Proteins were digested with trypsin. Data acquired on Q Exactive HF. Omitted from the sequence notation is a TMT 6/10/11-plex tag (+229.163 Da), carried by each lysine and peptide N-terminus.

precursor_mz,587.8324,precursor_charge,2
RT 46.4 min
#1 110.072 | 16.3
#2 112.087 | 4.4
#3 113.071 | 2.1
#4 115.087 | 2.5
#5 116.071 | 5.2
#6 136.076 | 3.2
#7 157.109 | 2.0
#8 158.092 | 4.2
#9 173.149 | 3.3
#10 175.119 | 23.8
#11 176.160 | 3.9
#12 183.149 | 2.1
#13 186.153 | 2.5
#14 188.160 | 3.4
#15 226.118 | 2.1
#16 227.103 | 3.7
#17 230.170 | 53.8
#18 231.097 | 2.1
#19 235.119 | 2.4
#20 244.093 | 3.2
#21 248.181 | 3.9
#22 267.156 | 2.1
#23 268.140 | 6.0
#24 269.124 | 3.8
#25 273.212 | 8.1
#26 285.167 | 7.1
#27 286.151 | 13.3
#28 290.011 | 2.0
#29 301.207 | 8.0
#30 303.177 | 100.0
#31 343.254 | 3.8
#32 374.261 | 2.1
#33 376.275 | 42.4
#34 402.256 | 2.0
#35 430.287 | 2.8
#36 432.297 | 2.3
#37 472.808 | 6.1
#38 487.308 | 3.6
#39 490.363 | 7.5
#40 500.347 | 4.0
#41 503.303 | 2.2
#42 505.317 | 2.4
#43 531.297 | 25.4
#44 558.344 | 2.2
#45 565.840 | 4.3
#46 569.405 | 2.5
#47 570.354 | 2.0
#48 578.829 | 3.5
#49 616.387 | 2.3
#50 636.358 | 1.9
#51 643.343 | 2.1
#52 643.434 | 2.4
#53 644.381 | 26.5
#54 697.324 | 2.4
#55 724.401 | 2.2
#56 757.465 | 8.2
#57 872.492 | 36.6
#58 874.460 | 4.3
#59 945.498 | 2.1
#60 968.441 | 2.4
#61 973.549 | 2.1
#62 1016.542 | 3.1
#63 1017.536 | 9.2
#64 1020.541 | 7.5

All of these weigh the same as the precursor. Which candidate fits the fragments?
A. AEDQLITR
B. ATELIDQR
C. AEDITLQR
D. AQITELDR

B = ATELIDQR.

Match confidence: secure
Annotated peaks: R-NH3 immonium (112.087), y1-H2O (157.109), y1-NH3 (158.092), y1 (175.119), cleaved tag (230.170), internal TE (231.097), internal DQ (244.093), a1 (273.212), y2-H2O (285.167), y2-NH3 (286.151), b1 (301.207), y2 (303.177), a2 (374.261), b2 (402.256), a3 (503.303), b3 (531.297), p-H2O(2+) (578.829), a4 (616.387), b4 (644.381), b5 (757.465), b6 (872.492), y7 (874.460)